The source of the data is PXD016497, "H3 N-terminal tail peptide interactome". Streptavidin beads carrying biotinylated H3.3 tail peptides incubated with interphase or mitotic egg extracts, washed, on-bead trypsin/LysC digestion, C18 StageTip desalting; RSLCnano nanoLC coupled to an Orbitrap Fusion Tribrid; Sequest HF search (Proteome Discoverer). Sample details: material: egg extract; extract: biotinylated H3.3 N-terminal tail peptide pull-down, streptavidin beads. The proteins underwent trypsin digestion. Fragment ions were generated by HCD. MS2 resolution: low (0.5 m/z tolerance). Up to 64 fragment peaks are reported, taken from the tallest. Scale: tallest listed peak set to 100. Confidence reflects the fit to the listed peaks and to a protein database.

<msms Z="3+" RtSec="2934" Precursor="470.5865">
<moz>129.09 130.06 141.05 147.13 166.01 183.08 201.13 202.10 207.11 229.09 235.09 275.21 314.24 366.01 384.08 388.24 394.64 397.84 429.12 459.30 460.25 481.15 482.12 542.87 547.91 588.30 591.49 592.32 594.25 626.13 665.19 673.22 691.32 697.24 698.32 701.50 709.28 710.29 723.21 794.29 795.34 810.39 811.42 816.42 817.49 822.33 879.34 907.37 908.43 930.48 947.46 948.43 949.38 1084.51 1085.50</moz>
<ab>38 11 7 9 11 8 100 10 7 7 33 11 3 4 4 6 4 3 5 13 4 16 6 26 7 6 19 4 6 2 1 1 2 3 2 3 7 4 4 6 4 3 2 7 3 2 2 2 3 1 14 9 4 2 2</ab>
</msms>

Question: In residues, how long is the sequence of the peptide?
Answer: Length: 12 residues.

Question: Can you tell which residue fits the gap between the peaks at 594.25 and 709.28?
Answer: The gap comes to 115.03. The residue that fits is aspartate (D), residue mass 115.03.

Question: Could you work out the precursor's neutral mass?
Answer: 1408.738 Da = 3 × (m/z − 1.00728).

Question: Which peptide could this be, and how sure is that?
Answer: DLPHMDIEALKK
P(correct): 99%

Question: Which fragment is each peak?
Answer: y1-H2O (129.09), y1 (147.13), a2 (201.13), b2 (229.09), y2 (275.21), y3 (388.24), y4 (459.30), y4 M+1 (460.25), y9^2 (542.87), y5 (588.30), y10^2 (591.49), b5 (594.25), y6 (701.50), b6 (709.28), y7 (816.42), y7 M+1 (817.49), b7 (822.33), y8 (947.46), y8 M+1 (948.43), y9 (1084.51)

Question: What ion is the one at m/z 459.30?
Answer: Identity of m/z 459.30: y4 - the last 4 residues (ALKK), charge 1+.

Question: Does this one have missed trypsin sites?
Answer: Cleavage did not occur after K11; the total is 1.